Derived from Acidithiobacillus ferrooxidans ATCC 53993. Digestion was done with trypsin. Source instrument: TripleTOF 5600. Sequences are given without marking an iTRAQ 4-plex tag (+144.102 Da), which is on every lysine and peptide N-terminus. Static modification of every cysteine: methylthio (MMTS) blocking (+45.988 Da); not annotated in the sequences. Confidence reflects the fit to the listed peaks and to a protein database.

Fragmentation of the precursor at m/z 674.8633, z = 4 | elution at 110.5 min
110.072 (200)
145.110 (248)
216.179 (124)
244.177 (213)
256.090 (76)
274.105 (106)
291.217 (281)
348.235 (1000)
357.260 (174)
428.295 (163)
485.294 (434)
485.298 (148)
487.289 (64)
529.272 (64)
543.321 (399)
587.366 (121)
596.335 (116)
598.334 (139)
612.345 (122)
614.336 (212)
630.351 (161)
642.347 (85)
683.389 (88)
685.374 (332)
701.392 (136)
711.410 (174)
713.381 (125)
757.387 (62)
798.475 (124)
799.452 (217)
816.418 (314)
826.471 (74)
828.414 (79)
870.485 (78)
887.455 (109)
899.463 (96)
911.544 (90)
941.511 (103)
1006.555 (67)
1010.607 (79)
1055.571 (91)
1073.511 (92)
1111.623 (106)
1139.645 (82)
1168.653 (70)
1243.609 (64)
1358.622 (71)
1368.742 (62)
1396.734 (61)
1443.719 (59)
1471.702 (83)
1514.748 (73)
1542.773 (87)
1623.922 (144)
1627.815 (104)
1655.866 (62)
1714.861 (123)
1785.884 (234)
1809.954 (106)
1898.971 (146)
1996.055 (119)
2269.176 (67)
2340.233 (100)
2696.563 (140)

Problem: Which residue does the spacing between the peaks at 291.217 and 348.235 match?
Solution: The gap equals 57.018 and corresponds to glycine (G), which has a residue mass of 57.021.

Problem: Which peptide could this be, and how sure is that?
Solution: VLADSADAADLSVRGEALLAEHGK
Estimated probability: 99%

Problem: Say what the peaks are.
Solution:
  110.072 immonium H
  145.110 tag ion
  216.179 a1
  244.177 b1
  256.090 int. ADS-H2O
  274.105 int. ADS
  291.217 y1
  348.235 y2
  357.260 b2
  428.295 b3
  485.294 y3
  543.321 b4
  596.335 y4-H2O
  612.345 b5-H2O
  614.336 y4
  630.351 b5
  683.389 b6-H2O
  685.374 y5
  701.392 b6
  798.475 y6
  816.418 b7
  887.455 b8
  911.544 y7
  1006.555 b19++
  1073.511 b10
  1111.623 y9
  1168.653 y10
  1623.922 y14
  1714.861 b16
  1785.884 b17
  1898.971 b18
  1996.055 y18
  2269.176 y21
  2340.233 y22

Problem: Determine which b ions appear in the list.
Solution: b1, b2, b3, b4, b5, b6, b7, b8, b10, b16, b17, b18 and b19.

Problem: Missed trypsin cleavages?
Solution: The number of missed sites is 1: after R14.